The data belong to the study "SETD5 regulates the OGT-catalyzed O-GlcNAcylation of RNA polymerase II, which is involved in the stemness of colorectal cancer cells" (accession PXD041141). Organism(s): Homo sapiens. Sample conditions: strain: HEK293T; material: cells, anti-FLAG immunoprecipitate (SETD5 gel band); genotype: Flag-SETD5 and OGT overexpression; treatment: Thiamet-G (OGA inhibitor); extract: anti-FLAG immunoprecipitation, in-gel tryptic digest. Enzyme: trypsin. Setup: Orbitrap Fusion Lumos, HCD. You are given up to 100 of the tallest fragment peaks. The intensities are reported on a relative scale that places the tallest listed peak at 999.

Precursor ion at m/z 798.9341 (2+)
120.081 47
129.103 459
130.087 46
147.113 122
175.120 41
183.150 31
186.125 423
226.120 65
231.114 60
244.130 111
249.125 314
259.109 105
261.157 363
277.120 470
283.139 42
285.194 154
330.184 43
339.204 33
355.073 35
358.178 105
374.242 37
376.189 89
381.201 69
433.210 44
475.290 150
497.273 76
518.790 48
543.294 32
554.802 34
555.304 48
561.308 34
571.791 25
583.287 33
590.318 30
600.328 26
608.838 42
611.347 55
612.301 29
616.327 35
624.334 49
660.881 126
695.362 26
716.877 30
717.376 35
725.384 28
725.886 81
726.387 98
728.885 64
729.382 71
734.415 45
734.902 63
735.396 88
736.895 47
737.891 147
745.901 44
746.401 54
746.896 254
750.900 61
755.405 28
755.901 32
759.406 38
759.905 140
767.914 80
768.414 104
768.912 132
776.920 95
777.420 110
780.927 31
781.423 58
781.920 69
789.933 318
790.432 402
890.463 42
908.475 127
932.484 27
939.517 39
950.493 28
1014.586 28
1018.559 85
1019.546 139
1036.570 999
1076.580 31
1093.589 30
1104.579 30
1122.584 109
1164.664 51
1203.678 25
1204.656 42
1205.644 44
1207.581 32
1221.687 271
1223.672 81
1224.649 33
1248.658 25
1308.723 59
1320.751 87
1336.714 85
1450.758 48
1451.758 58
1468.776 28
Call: EFVGKPTILDTINK and a sodium ion in place of a proton (+21.982 Da), position not fixed by the fragments
Chance of being right: 90%
Protein match: Histone-lysine N-methyltransferase SETD5 (SETD5, Q9C0A6) | Residues: 242-255 | Taxon: Homo sapiens | Measured neutral mass: 1595.854 Da
Peak assignments: [(147.113, "y(1)"), (261.157, "y(2)"), (374.242, "y(3)"), (475.290, "y(4)"), (612.301, "y(5)"), (725.384, "y(6)"), (939.517, "y(8)"), (1036.570, "y(9)"), (518.790, "y(9)++"), (1164.664, "y(10)"), (1221.687, "y(11)"), (611.347, "y(11)++"), (1320.751, "y(12)"), (660.881, "y(12)++"), (734.415, "y(13)++"), (277.120, "b(2)"), (376.189, "b(3)"), (433.210, "b(4)"), (561.308, "b(5)"), (759.406, "b(7)"), (1122.584, "b(10)"), (1336.714, "b(12)"), (1450.758, "b(13)"), (725.886, "b(13)++"), (129.103, "y(1)-H2O"), (130.087, "y(1)-NH3"), (244.130, "y(2)-NH3"), (1018.559, "y(9)-H2O"), (1019.546, "y(9)-NH3"), (1203.678, "y(11)-H2O"), (1204.656, "y(11)-NH3"), (259.109, "b(2)-H2O"), (358.178, "b(3)-H2O"), (543.294, "b(5)-H2O"), (1104.579, "b(10)-H2O"), (716.877, "b(13)-H2O++"), (717.376, "b(13)-NH3++"), (249.125, "a(2)"), (1308.723, "a(12)"), (789.933, "precursor-H2O++"), (186.125, "GK internal"), (285.194, "VGK internal"), (120.081, "immonium F"), (726.387, "b(13)++ isotope"), (790.432, "precursor-H2O++ isotope"), (1451.758, "b(13) isotope")]